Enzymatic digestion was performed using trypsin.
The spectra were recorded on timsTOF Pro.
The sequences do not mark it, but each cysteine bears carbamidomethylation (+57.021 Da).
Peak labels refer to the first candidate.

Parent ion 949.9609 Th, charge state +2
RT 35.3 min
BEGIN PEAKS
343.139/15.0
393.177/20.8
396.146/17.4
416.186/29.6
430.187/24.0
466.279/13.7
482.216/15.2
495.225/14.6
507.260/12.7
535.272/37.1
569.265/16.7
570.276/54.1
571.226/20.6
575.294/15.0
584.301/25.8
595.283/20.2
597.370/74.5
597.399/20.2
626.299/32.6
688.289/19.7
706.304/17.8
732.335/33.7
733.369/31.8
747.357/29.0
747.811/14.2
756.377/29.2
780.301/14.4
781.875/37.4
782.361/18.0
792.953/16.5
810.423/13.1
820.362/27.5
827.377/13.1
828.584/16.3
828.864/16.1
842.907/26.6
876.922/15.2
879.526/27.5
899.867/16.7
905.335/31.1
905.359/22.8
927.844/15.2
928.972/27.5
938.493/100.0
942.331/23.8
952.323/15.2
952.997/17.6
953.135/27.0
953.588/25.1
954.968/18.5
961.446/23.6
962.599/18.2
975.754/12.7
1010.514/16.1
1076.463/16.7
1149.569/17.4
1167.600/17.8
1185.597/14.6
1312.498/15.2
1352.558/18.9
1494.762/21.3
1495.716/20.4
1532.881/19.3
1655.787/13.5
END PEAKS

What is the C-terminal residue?
Lysine [K].

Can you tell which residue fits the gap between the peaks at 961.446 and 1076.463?
With a residue mass of 115.027, aspartate (D) matches the gap of 115.017.

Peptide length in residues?
It contains 16 residues.

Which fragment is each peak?
ion	m/z
b8	938.49
b5	597.37
y5	732.34
b13++	747.36
b11++	584.30
y8	961.45
internal-AGTY	393.18
b11	1167.60
b11-H2O	1149.57
y4	569.27
y9	1076.46
b15++	876.92
b11-H2O++	575.29
b4-H2O	466.28
b14++	827.38

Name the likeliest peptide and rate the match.
IRDVLPEDAGTYYCVK
Estimated probability: 99%

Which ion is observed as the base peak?
The peak at m/z 938.493 comes from b8, that is, the first 8 residues (IRDVLPED), charge 1+.